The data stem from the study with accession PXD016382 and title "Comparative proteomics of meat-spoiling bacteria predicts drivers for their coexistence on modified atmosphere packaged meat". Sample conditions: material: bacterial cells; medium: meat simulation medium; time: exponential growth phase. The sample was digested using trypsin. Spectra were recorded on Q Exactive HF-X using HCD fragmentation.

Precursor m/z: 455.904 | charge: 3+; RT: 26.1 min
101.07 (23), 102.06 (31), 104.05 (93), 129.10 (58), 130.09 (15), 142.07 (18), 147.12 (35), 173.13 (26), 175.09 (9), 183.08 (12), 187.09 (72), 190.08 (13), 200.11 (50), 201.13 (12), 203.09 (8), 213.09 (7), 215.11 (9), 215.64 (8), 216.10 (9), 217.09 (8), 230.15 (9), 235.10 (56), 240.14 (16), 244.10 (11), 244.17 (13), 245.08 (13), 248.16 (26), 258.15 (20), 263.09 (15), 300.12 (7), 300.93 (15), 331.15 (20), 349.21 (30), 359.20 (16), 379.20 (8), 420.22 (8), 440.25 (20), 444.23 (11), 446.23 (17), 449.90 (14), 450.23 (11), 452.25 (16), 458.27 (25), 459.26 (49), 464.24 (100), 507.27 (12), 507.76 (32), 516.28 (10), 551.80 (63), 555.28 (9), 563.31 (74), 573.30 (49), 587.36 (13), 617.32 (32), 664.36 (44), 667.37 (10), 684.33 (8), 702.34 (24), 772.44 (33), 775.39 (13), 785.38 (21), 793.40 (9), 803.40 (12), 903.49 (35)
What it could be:
1. KETVDETVDTTK (confidence 0.99)
Mods: none
Elemental formula: C56H96N14O25
Explained intensity: 43%
Backbone bonds with an ion: 10 of 11
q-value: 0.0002
Protein match: Protein GrpE (grpE, A0A1D2LDY7)
Protein positions: 7-18
Species: Brochothrix thermosphacta
Stretches of unproven order: K1-E2
Fragment matches: 102.06 -> E immonium, 129.10 -> y1-H2O, 130.09 -> y1-NH3, 147.12 -> y1, 230.15 -> a2, 240.14 -> b2-H2O, 248.16 -> y2, 258.15 -> b2, 349.21 -> y3, 359.20 -> b3, 446.23 -> y4-H2O, 449.90 -> parent-H2O^3+, 450.23 -> parent-NH3^3+, 458.27 -> b4, 464.24 -> y4, 555.28 -> b5-H2O, 563.31 -> y5, 573.30 -> b5, 664.36 -> y6, 684.33 -> b6-H2O, 702.34 -> b6, 785.38 -> b7-H2O, 793.40 -> y7, 803.40 -> b7